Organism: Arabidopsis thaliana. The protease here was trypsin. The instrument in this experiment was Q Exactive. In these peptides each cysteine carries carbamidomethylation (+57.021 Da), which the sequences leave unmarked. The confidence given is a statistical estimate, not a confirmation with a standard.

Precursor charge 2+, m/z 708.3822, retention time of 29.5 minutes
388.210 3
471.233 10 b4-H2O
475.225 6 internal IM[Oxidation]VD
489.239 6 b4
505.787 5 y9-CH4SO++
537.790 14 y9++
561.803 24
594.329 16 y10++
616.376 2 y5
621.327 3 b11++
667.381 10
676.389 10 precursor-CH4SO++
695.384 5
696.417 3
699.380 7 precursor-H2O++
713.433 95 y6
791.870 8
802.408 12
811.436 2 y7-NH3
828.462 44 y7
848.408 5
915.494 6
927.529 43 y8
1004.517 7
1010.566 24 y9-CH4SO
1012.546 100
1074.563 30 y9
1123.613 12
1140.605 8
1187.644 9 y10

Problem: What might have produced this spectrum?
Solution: EVIM[Oxidation]VDPLEAKR, probability 99%

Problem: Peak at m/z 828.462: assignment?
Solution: At m/z 828.462: y7, corresponding to the last 7 residues (DPLEAKR), charge 1+.

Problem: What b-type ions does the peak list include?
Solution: b4 and b11.

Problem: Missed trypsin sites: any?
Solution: 1 found, after K11.

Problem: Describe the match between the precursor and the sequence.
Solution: The deviation from the calculated m/z of 708.3818 is +0.6 ppm.